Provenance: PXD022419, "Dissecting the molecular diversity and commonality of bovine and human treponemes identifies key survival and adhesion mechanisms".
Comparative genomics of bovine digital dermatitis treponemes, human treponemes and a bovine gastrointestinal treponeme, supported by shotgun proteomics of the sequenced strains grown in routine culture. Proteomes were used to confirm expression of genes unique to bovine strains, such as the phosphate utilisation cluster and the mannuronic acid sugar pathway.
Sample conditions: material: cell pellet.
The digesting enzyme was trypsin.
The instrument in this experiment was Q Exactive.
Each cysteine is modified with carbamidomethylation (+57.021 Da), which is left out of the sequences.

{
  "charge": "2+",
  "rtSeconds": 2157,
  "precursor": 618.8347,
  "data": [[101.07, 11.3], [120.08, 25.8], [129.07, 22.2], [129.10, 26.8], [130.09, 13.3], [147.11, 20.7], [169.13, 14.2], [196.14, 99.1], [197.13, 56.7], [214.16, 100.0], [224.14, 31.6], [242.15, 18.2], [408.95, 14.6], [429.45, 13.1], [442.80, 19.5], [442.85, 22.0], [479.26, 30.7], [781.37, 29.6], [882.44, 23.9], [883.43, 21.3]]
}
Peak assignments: a1 at 101.07 | immonium F at 120.08 | y1-H2O at 129.10 | y1-NH3 at 130.09 | y1 at 147.11 | a2 at 214.16 | b2-H2O at 224.14 | b2 at 242.15 | y4 at 479.26 | y7 at 781.37 | y8 at 882.44
Peptide: QIITSSQNAFK, probability 0.99
Mods: none
Chemical formula: C54H89N15O18
Calculated mass: 1235.6510 Da
Mass error: +3.1 ppm
Intensity explained: 54%
Cleavages seen: 5 of 10
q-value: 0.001
From protein: Uncharacterized protein (HMPREF9195_01478, A0AA87NQQ0)
Observed mass: 1235.655 Da